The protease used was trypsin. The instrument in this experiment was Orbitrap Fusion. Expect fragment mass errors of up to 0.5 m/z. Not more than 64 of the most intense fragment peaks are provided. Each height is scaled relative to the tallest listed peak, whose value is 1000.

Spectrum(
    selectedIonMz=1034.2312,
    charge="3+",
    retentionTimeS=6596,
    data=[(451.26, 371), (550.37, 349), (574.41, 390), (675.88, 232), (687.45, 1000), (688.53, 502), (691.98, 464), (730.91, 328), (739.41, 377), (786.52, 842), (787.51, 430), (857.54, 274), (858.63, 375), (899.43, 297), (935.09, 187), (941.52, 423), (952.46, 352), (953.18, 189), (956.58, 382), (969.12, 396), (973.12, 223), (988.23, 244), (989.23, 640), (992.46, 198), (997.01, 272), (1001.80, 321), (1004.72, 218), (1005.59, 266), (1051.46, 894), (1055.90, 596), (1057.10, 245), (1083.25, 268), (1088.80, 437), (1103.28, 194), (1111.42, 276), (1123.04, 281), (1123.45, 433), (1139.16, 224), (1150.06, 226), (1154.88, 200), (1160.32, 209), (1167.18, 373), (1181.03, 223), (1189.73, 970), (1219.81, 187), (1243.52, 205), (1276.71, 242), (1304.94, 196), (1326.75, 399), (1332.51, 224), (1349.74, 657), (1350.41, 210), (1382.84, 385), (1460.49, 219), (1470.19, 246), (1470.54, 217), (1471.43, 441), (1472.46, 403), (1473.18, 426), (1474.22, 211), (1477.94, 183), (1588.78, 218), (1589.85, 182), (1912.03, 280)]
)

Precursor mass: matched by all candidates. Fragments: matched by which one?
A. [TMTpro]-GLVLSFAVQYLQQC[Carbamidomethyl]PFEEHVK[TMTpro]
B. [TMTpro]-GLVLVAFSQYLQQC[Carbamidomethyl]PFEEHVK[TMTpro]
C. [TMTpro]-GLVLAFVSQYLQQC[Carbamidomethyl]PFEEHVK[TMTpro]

Candidate B. Tally of matched b and y ions: 14 for A, 17 for B and 14 for C.

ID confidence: high
Ions assigned: 451.26 = y1 | 550.37 = y2 | 1189.73 = y7 | 1349.74 = y8 | 941.52 = y12 2+ | 1123.04 = y15 2+ | 574.41 = b3 | 786.52 = b5 | 857.54 = b6 | 1004.72 = b7 | 1219.81 = b9 | 1382.84 = b10 | 691.98 = b10 2+ | 1912.03 = b14 | 956.58 = b14 2+ | 1588.78 = y10-NH3 | 1304.94 = y19-H2O 2+ | 687.45 = y3 or b4 | 739.41 = b11-H2O 2+ or y9 2+ | 1477.94 = y9 or b11-H2O | 787.51 = b5 isotope | 1589.85 = y10-NH3 isotope